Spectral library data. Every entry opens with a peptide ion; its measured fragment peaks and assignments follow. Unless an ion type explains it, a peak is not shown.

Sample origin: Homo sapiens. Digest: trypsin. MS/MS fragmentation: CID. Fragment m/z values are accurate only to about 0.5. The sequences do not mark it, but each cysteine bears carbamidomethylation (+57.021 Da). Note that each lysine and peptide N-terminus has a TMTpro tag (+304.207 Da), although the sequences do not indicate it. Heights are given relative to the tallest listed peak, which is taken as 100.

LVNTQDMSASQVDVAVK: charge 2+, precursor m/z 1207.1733
418.43 | 29 (b1); 451.40 | 95 (y1); 517.44 | 34 (b2); 550.47 | 62 (y2); 621.52 | 74 (y3)
631.49 | 22 (b3); 720.63 | 79 (y4); 835.63 | 66 (y5); 860.58 | 27 (b5); 934.68 | 33 (y6)
975.70 | 100 (b6); 976.69 | 22 (b6 isotope); 1062.86 | 26 (y7); 1106.71 | 57 (b7); 1149.85 | 58 (y8)
1175.89 | 26 (b8-H2O); 1246.74 | 28 (b9-H2O); 1264.83 | 47 (b9); 1307.89 | 46 (y10); 1351.97 | 27 (b10)
1438.97 | 78 (y11); 1440.02 | 27 (y11 isotope); 1480.01 | 41 (b11); 1554.00 | 28 (y12); 1579.02 | 68 (b12)
1694.03 | 89 (b13); 1694.96 | 28 (b13 isotope); 1793.14 | 68 (b14); 1864.16 | 52 (b15); 1897.18 | 24 (y15)
1963.22 | 73 (b16); 1964.39 | 23 (b16 isotope); 1996.15 | 25 (y16)
Est. probability: 99%